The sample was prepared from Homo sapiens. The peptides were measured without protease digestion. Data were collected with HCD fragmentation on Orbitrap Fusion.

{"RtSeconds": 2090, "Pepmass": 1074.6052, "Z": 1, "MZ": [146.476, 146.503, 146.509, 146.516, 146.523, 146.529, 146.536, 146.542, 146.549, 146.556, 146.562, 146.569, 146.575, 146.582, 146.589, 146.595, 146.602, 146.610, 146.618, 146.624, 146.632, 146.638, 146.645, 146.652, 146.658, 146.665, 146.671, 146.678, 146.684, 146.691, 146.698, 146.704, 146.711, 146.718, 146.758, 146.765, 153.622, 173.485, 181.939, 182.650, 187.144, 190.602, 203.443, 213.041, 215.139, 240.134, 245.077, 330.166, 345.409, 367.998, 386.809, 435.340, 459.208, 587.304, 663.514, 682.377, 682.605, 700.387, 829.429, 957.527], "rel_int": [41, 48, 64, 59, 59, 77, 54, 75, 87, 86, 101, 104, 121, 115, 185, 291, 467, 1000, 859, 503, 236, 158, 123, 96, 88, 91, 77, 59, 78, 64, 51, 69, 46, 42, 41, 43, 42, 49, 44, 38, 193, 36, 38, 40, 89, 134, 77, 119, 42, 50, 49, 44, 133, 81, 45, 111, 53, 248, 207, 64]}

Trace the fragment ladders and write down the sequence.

With a charge of 1+, the precursor at m/z 1074.6052 amounts to 1073.598 Da as a neutral molecule.

We read the b series from the N-terminus, starting from a proton (1.007):
b2 215.139: +214.132 = a gap, perhaps L/I + T
b3 330.166: +115.027 = D
b4 459.208: +129.042 = E
b5 587.304: +128.096 = K
b6 700.387: +113.083 = L/I
b7 829.429: +129.042 = E
b8 957.527: +128.098 = K
Remaining mass between the last b ion and MH+ - H2O: 99.07 = V

Together the steps give [214.132]DEKLEKV, with each open stretch written as its mass. L is written for L/I.

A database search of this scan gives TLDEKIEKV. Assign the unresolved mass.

Gap 214.132 -> TL (214.132)
Total: 1073.597 Da calculated, 1073.598 Da from the precursor.

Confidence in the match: 99%
Explained peaks: 700.387 = b6+ | 829.429 = b7+ | 187.144 = a2+ | 459.208 = b4+ | 330.166 = b3+ | 682.377 = b6-H2O+ | 215.139 = b2+ | 587.304 = b5+ | 957.527 = b8+